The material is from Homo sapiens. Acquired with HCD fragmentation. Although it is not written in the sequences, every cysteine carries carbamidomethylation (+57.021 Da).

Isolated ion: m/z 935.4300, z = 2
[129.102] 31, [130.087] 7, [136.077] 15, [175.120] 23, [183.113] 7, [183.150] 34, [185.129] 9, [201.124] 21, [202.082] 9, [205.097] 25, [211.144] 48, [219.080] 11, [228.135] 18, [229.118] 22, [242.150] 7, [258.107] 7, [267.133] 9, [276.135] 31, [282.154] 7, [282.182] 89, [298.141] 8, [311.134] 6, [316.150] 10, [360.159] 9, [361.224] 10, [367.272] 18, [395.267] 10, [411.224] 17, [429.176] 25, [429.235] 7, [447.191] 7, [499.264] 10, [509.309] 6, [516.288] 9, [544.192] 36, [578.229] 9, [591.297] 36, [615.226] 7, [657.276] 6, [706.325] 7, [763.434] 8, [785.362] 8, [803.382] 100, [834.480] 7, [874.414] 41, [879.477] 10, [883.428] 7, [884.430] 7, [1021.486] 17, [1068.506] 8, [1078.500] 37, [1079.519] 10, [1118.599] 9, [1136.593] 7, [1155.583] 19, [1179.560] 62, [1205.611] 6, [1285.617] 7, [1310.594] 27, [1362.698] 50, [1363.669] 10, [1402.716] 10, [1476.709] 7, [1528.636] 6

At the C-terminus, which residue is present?
Lysine (K).

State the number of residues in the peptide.
Length: 17 residues.

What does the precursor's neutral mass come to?
1868.845 Da, i.e. (m/z − 1.00728) × 2.

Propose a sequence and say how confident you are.
LDISMMTGFAPDTDDLK
Assignment confidence: 90%
Not ruled out: none in contention

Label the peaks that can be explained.
129.102 y1-H2O; 130.087 y1-NH3; 201.124 a2; 229.118 b2; 276.135 internal-GFA; 298.141 internal-DIS-H2O; 316.150 internal-DIS; 411.224 b4-H2O; 429.235 b4; 447.191 internal-DISM; 544.192 internal-PDTDD; 591.297 y5; 657.276 internal-PDTDDL; 706.325 y6; 785.362 y7-H2O; 803.382 y7; 874.414 y8; 1021.486 y9; 1078.500 y10; 1179.560 y11; 1310.594 y12